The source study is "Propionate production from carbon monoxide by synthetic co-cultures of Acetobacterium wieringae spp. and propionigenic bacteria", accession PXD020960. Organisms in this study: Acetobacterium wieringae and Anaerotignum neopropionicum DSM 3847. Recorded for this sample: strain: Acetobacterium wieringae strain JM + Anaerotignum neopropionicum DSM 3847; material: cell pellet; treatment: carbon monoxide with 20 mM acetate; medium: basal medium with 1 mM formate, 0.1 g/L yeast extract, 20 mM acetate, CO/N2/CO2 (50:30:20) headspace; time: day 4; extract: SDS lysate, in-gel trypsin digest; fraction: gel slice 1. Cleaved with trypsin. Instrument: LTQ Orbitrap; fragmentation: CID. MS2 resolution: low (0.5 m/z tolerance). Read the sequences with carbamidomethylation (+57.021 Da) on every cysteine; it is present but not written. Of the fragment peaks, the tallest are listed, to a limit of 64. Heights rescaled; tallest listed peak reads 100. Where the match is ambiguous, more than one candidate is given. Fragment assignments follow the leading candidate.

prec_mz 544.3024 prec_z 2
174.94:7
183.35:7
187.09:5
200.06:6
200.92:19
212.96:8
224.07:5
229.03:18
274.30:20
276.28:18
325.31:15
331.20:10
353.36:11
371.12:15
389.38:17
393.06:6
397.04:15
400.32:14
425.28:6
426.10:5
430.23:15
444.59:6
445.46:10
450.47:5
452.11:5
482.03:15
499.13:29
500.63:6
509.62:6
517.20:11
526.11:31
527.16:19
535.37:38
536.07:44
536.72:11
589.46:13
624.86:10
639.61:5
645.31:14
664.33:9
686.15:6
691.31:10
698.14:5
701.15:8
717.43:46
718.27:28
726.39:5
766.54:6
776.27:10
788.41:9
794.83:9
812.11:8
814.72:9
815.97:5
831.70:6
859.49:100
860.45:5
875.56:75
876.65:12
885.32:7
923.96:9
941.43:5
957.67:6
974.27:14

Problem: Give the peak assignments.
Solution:
276.28,y2+
389.38,y3+
589.46,y5+
717.43,y6+
788.41,y7+
859.49,y8+
430.23,y8++
974.27,y9+
229.03,b2+
371.12,b4+
499.13,b5+
941.43,b9+
353.36,b4-H2O+
535.37,p-H2O++
860.45,y8+ M+1

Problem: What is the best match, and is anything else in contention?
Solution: IDAAQSLLEK
How sure: 0.99

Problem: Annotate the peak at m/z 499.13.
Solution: m/z 499.13 is due to b5+, that is, the first 5 residues (IDAAQ), charge 1+.

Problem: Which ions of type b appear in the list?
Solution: b2, b4, b5 and b9.

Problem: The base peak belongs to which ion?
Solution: The ion y8+ gives the peak at m/z 859.49; it corresponds to the last 8 residues (AAQSLLEK), charge 1+.